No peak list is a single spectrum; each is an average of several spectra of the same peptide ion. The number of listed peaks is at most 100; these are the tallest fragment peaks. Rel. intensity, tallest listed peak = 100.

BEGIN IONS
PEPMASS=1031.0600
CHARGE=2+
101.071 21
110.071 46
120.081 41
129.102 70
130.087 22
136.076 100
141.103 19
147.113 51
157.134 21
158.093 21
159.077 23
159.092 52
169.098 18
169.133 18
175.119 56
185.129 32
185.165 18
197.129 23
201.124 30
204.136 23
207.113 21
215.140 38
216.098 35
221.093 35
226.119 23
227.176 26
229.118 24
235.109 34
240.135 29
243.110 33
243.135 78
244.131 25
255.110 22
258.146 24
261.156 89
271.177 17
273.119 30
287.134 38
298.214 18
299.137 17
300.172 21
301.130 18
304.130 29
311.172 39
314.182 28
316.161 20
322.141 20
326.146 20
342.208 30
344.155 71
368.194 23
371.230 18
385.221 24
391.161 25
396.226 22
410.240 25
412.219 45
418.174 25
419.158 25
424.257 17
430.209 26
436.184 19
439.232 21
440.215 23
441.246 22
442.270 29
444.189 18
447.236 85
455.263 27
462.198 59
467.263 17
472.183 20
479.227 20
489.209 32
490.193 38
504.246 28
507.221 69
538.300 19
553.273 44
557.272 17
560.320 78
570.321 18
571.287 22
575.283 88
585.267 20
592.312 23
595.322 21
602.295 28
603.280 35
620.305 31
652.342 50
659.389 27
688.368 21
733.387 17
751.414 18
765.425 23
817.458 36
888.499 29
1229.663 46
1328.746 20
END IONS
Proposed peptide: YGTNALLVGGGAVAGTVLWNK [near certain, 99%]
Intensity explained: 47%
Peak annotations:
- 147.113: y1+
- 261.156: y2+
- 447.236: y3+
- 560.320: y4+
- 659.389: y5+
- 817.458: y7+
- 888.499: y8+
- 1229.663: y13+
- 1328.746: y14+
- 221.093: b2+
- 322.141: b3+
- 436.184: b4+
- 507.221: b5+
- 620.305: b6+
- 733.387: b7+
- 129.102: y1-H2O+
- 130.087: y1-NH3+
- 244.131: y2-NH3+
- 430.209: y3-NH3+
- 304.130: b3-H2O+
- 418.174: b4-H2O+
- 419.158: b4-NH3+
- 489.209: b5-H2O+
- 490.193: b5-NH3+
- 602.295: b6-H2O+
- 603.280: b6-NH3+
- 479.227: a5+
- 592.312: a6+
- 240.135: GTV-H2O internal
- 243.110: GGGA internal
- 255.110: GTN-H2O internal
- 258.146: GTV internal
- 273.119: GTN internal
- 287.134: TNA internal
- 298.214: ALL internal
- 344.155: GTNA internal
- 371.230: GTVL internal
- 136.076: immonium Y
- 159.092: immonium W

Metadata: The sample material stems from Escherichia coli. Fragmented using HCD.